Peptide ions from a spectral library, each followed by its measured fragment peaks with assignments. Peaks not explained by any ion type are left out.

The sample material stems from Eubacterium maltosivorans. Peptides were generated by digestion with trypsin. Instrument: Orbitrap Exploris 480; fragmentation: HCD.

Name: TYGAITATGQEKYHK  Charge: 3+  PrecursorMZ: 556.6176
101.071 8 immonium Q
110.072 4 immonium H
129.103 6 y1-H2O+
136.076 15 immonium Y
173.092 4 internal-TA
215.138 6 internal-IT
237.123 100 a2+
265.118 6 b2+
304.127 5 b3-H2O+
322.141 8 b3+
343.198 7 internal-GAIT
393.179 6 b4+
447.235 4 y3+
572.792 10 y10-H2O++
581.798 23 y10++
638.335 7 y11++
638.834 7 y11++ isotope
693.363 8 y13-H2O++
702.367 36 y13++
704.364 4 y5+
889.448 13 y7+
990.501 14 y8+
1061.540 14 y9+
1162.594 16 y10+
How sure: confident, 99%

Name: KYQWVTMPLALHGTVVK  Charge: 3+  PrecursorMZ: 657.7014
129.102 100 y1-H2O+
130.087 28 y1-NH3+
136.075 43 immonium Y
147.113 40 y1+
503.315 45 y5+
517.821 72 y10++
606.304 29 b4+
640.379 69 y6+
705.374 26 b5+
753.454 53 y7+
806.421 28 b6+
824.507 54 y8+
937.451 48 b7+
1034.633 77 y10+
How sure: confident, 99%